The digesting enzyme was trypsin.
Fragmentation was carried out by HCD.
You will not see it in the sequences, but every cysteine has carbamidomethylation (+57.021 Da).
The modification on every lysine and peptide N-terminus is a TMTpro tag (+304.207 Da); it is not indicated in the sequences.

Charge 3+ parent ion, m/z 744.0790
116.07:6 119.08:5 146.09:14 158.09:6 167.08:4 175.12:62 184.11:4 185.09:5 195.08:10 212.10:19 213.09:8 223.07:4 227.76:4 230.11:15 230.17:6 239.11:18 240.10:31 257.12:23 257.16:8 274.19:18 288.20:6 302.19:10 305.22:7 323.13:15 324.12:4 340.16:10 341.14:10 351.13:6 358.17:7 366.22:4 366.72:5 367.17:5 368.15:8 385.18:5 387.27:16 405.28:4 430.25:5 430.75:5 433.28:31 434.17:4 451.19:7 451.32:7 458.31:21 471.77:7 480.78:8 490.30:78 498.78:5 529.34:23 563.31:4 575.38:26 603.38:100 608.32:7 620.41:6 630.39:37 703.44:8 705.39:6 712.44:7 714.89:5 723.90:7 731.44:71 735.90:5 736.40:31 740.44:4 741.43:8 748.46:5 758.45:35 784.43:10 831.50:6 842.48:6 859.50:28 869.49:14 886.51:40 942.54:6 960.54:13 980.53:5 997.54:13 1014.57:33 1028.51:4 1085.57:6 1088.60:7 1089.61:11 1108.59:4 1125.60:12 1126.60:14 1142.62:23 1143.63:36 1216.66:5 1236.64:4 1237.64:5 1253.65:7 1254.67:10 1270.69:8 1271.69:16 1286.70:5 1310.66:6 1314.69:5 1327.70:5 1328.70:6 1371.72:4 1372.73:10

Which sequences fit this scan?
1. QGLQQTQQQQQTAALVR [very strong, 99%]

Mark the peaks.
y1-NH3 (158.09), y1 (175.12), internal QT-H2O (212.10), internal QT (230.11), internal QQ (257.12), y2-NH3 (257.16), y2 (274.19), tag ion (305.22), internal QQT-H2O (340.16), internal QQT (358.17), internal QQQ (385.18), y3 (387.27), a1 (405.28), b1 (433.28), y4 (458.31), b2 (490.30), y9-H2O^2+ (498.78), y5 (529.34), a3 (575.38), b3 (603.38), y6 (630.39), a4 (703.44), b4 (731.44), y7-H2O (740.44), y7-NH3 (741.43), y7 (758.45), a5 (831.50), b5-NH3 (842.48), b5 (859.50), y8-NH3 (869.49), y8 (886.51), b6-H2O (942.54), b6 (960.54), y9-NH3 (997.54), y9 (1014.57), b7 (1088.60), y10-NH3 (1125.60), y10-NH3 iso1 (1126.60), y10 (1142.62), b8 (1216.66), y11-NH3 (1253.65), y11-NH3 iso1 (1254.67), y11 (1270.69), b9-NH3 (1327.70), b9-NH3 iso1 (1328.70), y12 (1371.72)

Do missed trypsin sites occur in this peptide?
It has none.

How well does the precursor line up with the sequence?
m/z (calc) = 744.0790; error = +0.1 ppm.

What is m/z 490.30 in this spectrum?
The peak at m/z 490.30 is b2: the first 2 residues (QG), charge 1+.